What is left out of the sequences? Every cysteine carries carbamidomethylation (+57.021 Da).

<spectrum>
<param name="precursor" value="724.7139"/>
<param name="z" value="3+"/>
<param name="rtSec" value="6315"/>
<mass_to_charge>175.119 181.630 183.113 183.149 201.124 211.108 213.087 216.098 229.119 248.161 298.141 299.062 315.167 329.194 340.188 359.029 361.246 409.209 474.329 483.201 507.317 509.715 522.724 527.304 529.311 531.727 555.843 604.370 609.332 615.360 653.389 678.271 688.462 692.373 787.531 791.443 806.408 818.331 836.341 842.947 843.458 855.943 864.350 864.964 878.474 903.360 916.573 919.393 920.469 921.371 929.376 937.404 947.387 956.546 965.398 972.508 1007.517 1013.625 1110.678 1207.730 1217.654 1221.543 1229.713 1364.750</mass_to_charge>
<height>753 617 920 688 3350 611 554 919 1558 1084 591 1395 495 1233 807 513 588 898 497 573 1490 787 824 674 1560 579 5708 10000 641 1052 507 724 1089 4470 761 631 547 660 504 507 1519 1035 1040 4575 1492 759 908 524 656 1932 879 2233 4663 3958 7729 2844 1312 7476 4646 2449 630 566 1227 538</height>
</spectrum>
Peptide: EVSQPDWTPPPEVTLLLTK with a sodium ion in place of a proton (+21.982 Da) (unlocalised) (very likely, 90%)
Precursor neutral mass: 2171.120 Da
Matched peaks: 248.16 y2, 361.25 y3, 474.33 y4, 688.46 y6, 787.53 y7, 916.57 y8, 1013.63 y9, 507.32 y9(2+), 1110.68 y10, 555.84 y10(2+), 1207.73 y11, 604.37 y11(2+), 864.96 y15(2+), 972.51 y17(2+), 229.12 b2, 678.27 b6, 864.35 b7, 965.40 b8, 211.11 b2-H2O, 298.14 b3-H2O, 947.39 b8-H2O, 201.12 a2, 937.40 a8, 216.10 int(SQ), 315.17 int(VSQ), 653.39 int(PEVTLL)

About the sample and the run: Derived from Cricetulus griseus. Conditions of this sample: strain: CHO-K1GS (non-antibody producing); material: cell pellet; medium: CD FortiCHO with 4 mM L-glutamine; treatment: cycloheximide before harvest; dose: 100 µg/ml for 5 min; time: 96 h (exponential phase). Proteolytic enzyme: trypsin. Setup: Orbitrap Eclipse, HCD.